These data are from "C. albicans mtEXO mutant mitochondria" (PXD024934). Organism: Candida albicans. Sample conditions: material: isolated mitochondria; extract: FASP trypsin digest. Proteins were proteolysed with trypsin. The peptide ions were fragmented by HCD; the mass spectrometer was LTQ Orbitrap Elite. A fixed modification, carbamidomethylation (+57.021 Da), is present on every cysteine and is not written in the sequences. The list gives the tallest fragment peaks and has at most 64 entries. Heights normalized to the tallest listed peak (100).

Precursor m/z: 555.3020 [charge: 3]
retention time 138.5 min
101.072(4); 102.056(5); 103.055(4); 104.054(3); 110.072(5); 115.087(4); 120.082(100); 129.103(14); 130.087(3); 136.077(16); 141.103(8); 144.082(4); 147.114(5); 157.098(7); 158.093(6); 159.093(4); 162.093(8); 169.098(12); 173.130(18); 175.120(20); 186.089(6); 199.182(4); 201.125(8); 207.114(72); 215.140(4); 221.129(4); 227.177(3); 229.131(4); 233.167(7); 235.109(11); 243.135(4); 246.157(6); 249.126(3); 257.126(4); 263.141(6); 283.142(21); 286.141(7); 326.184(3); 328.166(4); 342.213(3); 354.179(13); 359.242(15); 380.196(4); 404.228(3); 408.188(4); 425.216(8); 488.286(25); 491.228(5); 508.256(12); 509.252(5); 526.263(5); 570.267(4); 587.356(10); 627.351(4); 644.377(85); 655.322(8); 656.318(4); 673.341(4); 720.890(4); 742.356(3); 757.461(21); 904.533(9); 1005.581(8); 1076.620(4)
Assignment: SFPANAATFLGVELAR [99%]
PTMs: none; Monoisotopic mass: 1662.8730 Da; Precursor error: +6.7 ppm; Matched intensity: 77%; From protein: Mitochondrial thiamine pyrophosphate carrier 1 (CRC1, Q5A967); Protein positions: 262-277
Peak identities:
m/z 175.120: y1
m/z 246.157: y2
m/z 359.242: y3
m/z 488.286: y4
m/z 587.356: y5
m/z 644.377: y6
m/z 757.461: y7
m/z 904.533: y8
m/z 1005.581: y9
m/z 1076.620: y10
m/z 235.109: b2
m/z 158.093: y1-17
m/z 229.131: y2-17
m/z 342.213: y3-17
m/z 627.351: y6-17
m/z 570.267: b6-18
m/z 742.356: b8-18
m/z 207.114: a2
m/z 129.103: internal GV-28
m/z 141.103: internal PA-28
m/z 157.098: internal GV
m/z 169.098: internal PA
m/z 186.089: internal AN
m/z 215.140: internal EL-28
m/z 221.129: internal TF-28
m/z 243.135: internal EL
m/z 249.126: internal TF
m/z 257.126: internal ANA
m/z 283.142: internal PAN
m/z 286.141: internal GVE
m/z 328.166: internal ANAA
m/z 354.179: internal PANA
m/z 425.216: internal PANAA
m/z 526.263: internal PANAAT
m/z 102.056: imm(E)
m/z 120.082: imm(F)